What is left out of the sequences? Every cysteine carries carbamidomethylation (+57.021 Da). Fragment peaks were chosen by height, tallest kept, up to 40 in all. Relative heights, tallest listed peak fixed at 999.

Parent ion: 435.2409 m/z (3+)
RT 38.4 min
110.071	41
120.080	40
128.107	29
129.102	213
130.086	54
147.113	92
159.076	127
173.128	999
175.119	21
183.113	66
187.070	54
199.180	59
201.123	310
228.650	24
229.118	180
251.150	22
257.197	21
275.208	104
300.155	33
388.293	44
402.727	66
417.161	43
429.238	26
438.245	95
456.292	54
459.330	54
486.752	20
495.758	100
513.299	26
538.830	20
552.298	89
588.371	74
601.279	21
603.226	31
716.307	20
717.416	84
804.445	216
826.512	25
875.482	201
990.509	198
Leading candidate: SLLDASEEAIKK
Confidence in the match: 0.99
Runners-up: none close
Modifications: none
Formula: C56H98N14O21
Monoisotopic mass: 1302.7031 Da
Intensity explained: 89%
Backbone bonds with an ion: 10 of 11
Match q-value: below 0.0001
Residues the ladder does not order: S1-L2
Identified fragments:
* 147.11 = y1 +K
* 275.21 = y2 +K
* 388.29 = y3 +I
* 459.33 = y4 +A
* 588.37 = y5 +E
* 717.42 = y6 +E
* 804.45 = y7 +S
* 402.73 = y7 2+
* 875.48 = y8 +A
* 438.25 = y8 2+
* 990.51 = y9 +D
* 495.76 = y9 2+
* 552.30 = y10 2+ +L
* 201.12 = b2 +SL
* 429.24 = b4 +LD
* 129.10 = y1-H2O
* 130.09 = y1-NH3
* 257.20 = y2-H2O
* 486.75 = y9-H2O 2+
* 183.11 = b2-H2O
* 173.13 = a2
* 159.08 = internal-AS
* 187.07 = internal-DA
* 229.12 = internal-LD
* 300.16 = internal-LDA
* 417.16 = internal-ASEE

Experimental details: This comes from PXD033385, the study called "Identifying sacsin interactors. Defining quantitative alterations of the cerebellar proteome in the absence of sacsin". Species listed for the study: Homo sapiens and Mus musculus. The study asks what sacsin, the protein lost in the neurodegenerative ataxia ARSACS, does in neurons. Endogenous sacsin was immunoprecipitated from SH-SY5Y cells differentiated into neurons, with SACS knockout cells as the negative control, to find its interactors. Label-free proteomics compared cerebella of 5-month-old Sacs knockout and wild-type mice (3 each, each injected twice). Sample conditions: strain: C57BL/6; material: cerebellum; genotype: wild type; extract: whole tissue lysate (8 M urea); method: Orbitrap Exploris 480. Digestion of the proteins employed trypsin. Precursor fragmentation: HCD.